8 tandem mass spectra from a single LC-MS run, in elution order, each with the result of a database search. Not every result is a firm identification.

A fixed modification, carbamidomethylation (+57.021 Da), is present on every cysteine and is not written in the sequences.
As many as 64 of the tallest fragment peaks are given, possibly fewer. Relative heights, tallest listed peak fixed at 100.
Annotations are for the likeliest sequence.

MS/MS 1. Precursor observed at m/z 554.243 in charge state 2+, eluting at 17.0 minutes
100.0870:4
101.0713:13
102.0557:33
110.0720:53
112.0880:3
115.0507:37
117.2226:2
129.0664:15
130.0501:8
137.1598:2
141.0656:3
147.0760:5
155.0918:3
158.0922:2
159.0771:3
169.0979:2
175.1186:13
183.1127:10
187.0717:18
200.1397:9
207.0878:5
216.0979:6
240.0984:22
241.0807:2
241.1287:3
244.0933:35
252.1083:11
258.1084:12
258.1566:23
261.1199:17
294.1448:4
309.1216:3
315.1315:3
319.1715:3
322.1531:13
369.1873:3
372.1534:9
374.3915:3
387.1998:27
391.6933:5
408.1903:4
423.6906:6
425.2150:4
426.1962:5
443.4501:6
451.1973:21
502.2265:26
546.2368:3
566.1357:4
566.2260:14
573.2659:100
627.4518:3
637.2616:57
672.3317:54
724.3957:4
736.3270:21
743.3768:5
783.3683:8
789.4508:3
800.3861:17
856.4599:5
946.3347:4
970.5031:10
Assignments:
- 573.2659: y5-64
- 637.2616: y5
- 672.3317: y6-64
- 115.0507: b2
- 244.0933: b3
- 102.0557: imm. E
- 387.1998: y3-64
- 502.2265: y4-64
- 258.1566: y2-64
- 736.3270: y6
- 451.1973: y3
- 800.3861: y7-64
- 566.2260: y4
- 175.1186: y1
- 101.0713: imm. Q
- 322.1531: y2
- 372.1534: b4
- 216.0979: a3
- 423.6906: y7-18^2
- 315.1315: int(GEQ)
- 112.0880: imm. R-17
- 158.0922: y1-17
Best match: GGEQVADEM(+15.99)R (prob. 99%)
Theoretical neutral mass: 1106.4662 Da
Matched intensity: 64%
Bond coverage: 8 of 9
Further peaks fit a co-eluting peptide: HNLSLSHGSR, charge 2, m/z 554.29; its peaks: b2 252.1083, y3 319.1715, y7 743.3768, y8 856.4599, y9 970.5031

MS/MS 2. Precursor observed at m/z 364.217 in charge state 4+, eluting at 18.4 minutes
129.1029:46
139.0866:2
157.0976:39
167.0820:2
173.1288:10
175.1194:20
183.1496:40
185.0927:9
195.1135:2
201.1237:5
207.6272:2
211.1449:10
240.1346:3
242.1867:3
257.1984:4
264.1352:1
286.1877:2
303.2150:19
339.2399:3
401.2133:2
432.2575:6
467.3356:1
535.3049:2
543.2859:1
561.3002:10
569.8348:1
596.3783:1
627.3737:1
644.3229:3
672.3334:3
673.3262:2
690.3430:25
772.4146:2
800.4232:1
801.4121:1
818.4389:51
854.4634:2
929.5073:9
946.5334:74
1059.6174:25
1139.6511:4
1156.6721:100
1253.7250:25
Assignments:
- 1156.6721: y10
- 1253.7250: y11
- 175.1194: y1
- 173.1288: a2
- 201.1237: b2
- 1139.6511: y10-17
- 569.8348: y10-18^2
Best match: TVPLIISLVNDNR (prob. 60%)

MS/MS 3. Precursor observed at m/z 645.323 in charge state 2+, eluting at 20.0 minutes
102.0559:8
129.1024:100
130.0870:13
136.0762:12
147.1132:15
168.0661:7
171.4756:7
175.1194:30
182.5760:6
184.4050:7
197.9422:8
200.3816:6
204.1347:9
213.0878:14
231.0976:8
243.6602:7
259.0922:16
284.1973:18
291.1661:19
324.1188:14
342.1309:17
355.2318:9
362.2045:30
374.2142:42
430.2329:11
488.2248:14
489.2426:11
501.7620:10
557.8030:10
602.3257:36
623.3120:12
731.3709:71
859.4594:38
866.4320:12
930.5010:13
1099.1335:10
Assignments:
- 731.3709: y6
- 374.2142: y3
- 859.4594: y7
- 602.3257: y5
- 175.1194: y1
- 342.1309: b3-18
- 259.0922: b2
- 930.5010: y8
- 430.2329: y7^2
- 489.2426: y4
- 231.0976: a2
- 102.0559: a1
Best match: EETAKELDAQR (prob. 99%)
Theoretical neutral mass: 1288.6259 Da
Matched intensity: 45%
Bond coverage: 8 of 10
Source protein: Phosphoglycerate kinase (pgk, A0A0B7GTT2)

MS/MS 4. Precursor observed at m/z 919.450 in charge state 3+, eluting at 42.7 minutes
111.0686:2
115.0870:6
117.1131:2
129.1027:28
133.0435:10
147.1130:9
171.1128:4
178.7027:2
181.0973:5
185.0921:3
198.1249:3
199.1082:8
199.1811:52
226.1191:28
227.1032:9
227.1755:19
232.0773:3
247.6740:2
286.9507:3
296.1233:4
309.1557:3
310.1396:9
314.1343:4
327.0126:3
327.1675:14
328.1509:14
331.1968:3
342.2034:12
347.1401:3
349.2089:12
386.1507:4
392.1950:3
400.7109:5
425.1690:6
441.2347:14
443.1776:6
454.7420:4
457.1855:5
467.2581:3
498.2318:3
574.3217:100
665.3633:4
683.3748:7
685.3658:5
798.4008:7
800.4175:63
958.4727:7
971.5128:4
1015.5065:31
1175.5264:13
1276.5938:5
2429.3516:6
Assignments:
- 574.3217: y5
- 800.4175: y7
- 199.1811: a2
- 1015.5065: y10
- 226.1191: int(PQ)
- 129.1027: y1-18
- 227.1755: b2
- 441.2347: int(PTEL)
- 328.1509: int(PTE)
- 327.1675: int(PQT)
- 1175.5264: y11
- 342.2034: b3
- 349.2089: y3
- 133.0435: imm. C(cam)
- 227.1032: int(PE)
- 147.1130: y1
- 310.1396: int(PTE-18)
- 199.1082: int(PT)
- 958.4727: y9
- 683.3748: int(PTELKN)
- 443.1776: int(DPTE)
- 181.0973: int(PT-18)
- 457.1855: int(PQCA)
- 1276.5938: y12
- 400.7109: y7^2
- 386.1507: int(PQC)
- 314.1343: int(DPT)
- 171.1128: int(PT-28)
- 296.1233: int(DPT-18)
- 331.1968: y3-18
- 392.1950: y7-17^2
- 309.1557: int(PQT-18)
- 232.0773: int(CA)
- 198.1249: int(PQ-28)
Best match: LLDPTELKNPQCATCGGTPEPQTTK (prob. 90%)
Theoretical neutral mass: 2755.3157 Da
Matched intensity: 88%
Bond coverage: 10 of 24
Source protein: Methionine--tRNA ligase (metG, A0A0B7GWC0)

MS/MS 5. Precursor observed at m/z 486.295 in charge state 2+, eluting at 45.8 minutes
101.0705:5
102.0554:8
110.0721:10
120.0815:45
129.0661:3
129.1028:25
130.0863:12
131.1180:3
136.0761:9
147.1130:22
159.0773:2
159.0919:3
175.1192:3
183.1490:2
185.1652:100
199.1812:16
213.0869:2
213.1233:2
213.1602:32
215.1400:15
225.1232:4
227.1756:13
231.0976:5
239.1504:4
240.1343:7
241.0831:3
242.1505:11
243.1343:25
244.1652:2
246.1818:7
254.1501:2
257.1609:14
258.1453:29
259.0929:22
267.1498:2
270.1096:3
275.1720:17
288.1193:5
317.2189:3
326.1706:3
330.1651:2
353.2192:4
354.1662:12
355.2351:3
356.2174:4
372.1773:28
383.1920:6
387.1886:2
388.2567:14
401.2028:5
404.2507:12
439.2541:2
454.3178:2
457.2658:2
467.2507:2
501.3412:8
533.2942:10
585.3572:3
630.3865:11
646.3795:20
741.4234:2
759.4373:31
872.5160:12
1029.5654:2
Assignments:
- 185.1652: a2
- 213.1602: b2
- 258.1453: y2-17
- 372.1773: int(LEE)
- 129.1028: y1-18
- 243.1343: int(LE)
- 259.0929: int(EE)
- 147.1130: y1
- 275.1720: y2
- 199.1812: int(LL-28)
- 215.1400: int(LE-28)
- 257.1609: y2-18
- 388.2567: y3
- 227.1756: int(LL)
- 130.0863: y1-17
- 354.1662: int(LEE-18)
- 872.5160: y7
- 242.1505: int(LQ)
- 630.3865: y5
- 501.3412: y4
- 102.0554: imm. E
- 101.0705: imm. Q
- 231.0976: int(EE-28)
- 225.1232: int(LE-18)
- 356.2174: int(ELL)
- 241.0831: int(EE-18)
- 355.2351: int(LLQ)
- 741.4234: y6-18
Best match: VLEELLQK (prob. 99%)
Theoretical neutral mass: 970.5699 Da
Matched intensity: 68%
Bond coverage: 7 of 7
Further peaks fit a co-eluting peptide: VLILESAVK, charge 2, m/z 486.31; its peaks: y2 246.1818, y3 317.2189, y4 404.2507, y5 533.2942, y6 646.3795

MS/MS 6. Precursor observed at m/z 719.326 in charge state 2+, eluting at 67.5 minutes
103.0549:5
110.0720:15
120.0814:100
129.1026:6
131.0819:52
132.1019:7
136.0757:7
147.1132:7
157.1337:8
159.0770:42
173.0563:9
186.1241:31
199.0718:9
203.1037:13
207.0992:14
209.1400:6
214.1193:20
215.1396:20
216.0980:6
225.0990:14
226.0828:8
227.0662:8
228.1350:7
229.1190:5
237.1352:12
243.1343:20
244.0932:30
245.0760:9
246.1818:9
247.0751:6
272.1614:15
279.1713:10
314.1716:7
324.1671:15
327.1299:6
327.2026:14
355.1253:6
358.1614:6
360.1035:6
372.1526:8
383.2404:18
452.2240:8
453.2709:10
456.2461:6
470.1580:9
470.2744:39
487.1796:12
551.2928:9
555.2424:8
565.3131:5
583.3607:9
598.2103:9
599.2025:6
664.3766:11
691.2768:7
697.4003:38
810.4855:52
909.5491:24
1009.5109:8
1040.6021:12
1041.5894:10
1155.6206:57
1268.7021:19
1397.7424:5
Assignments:
- 120.0814: imm. F
- 186.1241: a2
- 214.1193: b2
- 327.2026: b3
- 279.1713: y2
- 132.1019: y1
- 456.2461: b4
Best match: NVLEASADEDDFI (prob. 90%)
Theoretical neutral mass: 1436.6307 Da
Matched intensity: 19%
Bond coverage: 5 of 12
Source protein: Peptide chain release factor 2 (prfB, A0AAE6ITZ0)
Further peaks fit a co-eluting peptide: SALEDGANEIDMVINISHVK, charge 3, m/z 719.03; its peaks: y1 147.1132, b2 159.0770, y2 246.1818, b3 272.1614, y3 383.2404, y4 470.2744, y5 583.3607, y6 697.4003, y7 810.4855, y8 909.5491, y10 1155.6206, y11 1268.7021, y12 1397.7424

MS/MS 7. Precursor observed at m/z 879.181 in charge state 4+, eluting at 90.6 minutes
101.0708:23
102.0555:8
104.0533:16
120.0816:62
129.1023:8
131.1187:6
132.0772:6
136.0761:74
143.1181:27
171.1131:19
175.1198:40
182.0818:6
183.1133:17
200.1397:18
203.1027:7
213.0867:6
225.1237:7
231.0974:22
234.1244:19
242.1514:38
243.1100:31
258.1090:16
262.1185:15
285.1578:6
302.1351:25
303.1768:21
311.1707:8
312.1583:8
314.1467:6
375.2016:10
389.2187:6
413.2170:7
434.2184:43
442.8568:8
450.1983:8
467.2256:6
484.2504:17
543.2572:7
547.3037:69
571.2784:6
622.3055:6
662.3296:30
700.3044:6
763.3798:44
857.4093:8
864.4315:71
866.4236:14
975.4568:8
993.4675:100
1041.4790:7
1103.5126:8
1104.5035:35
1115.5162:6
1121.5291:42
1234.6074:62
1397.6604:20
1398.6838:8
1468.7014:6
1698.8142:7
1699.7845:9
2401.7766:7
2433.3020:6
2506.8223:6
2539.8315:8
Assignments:
- 993.4675: y8
- 136.0761: imm. Y
- 864.4315: y7
- 547.3037: y4
- 1234.6074: y10
- 120.0816: imm. F
- 763.3798: y6
- 434.2184: y3
- 1121.5291: y9
- 175.1198: y1
- 242.1514: int(IQ)
- 1104.5035: y9-17
- 243.1100: int(NQ)
- 662.3296: y5
- 143.1181: a2
- 302.1351: int(TEA)
- 101.0708: imm. Q
- 231.0974: int(TE)
- 303.1768: y2
- 1397.6604: y11
- 234.1244: int(NF-28)
- 171.1131: b2
- 484.2504: b5
- 104.0533: imm. M
- 258.1090: int(QE)
- 262.1185: int(NF)
- 375.2016: int(NFI)
- 1699.7845: b17-17
- 102.0555: imm. E
- 857.4093: b9
- 1103.5126: y9-18
- 975.4568: y8-18
- 1698.8142: y14
- 203.1027: int(TT)
- 1041.4790: b11-17
- 413.2170: b4
- 467.2256: b5-17
- 1115.5162: b12
- 285.1578: b3
- 389.2187: int(FIQ)
- 314.1467: int(NQA)
- 1468.7014: y12
- 213.0867: int(TE-18)
- 571.2784: b6
Best match: GLNQASTNASNGVNFIQVTEAYLQETTDIMQR (prob. 99%)
Theoretical neutral mass: 3512.6842 Da
Matched intensity: 87%
Bond coverage: 20 of 31
Source protein: Flagellin (flaB, A0A0B7GSK7)

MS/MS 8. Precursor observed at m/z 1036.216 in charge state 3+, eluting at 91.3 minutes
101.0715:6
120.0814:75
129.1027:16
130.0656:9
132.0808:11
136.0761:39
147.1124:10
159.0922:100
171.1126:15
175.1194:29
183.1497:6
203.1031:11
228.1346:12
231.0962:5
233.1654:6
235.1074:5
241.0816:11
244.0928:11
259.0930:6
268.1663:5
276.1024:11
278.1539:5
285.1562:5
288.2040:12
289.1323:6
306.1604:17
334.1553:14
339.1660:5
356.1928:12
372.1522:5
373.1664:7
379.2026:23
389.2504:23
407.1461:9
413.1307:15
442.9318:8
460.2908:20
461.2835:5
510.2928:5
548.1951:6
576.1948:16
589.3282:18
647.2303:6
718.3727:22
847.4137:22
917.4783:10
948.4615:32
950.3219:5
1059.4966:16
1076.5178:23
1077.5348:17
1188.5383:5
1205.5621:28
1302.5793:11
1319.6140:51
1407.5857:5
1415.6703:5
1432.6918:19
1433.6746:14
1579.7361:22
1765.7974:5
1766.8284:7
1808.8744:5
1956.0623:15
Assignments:
- 136.0761: imm. Y
- 379.2026: y3
- 129.1027: y1-18
- 1956.0623: y18
- 171.1126: b2
- 147.1124: y1
- 101.0715: imm. Q
- 278.1539: y2
Best match: LGLNAYM(+15.99)MQLPIGLEDKLEGVVDLVTMK (prob. 35%) or LGLNAYMM(+15.99)QLPIGLEDKLEGVVDLVTMK (prob. 25%)
Further peaks fit a co-eluting peptide: EEGDYASESFLIWFINEQTEEEATLR, charge 3, m/z 1036.15; its peaks: y1 175.1194, b2 259.0930, y2 288.2040, y3 389.2504, y4 460.2908, y5 589.3282, y6 718.3727, y7 847.4137, y8 948.4615, y9 1076.5178, y10 1205.5621, y11 1319.6140, y12 1432.6918

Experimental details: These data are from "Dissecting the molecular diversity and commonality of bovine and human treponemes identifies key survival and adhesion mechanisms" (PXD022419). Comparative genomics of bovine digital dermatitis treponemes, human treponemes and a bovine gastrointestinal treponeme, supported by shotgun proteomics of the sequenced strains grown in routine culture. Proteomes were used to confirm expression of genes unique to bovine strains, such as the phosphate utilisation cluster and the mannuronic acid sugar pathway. Conditions of this sample: material: cell pellet. The peptides come from proteins digested with trypsin. These spectra were measured on Q Exactive.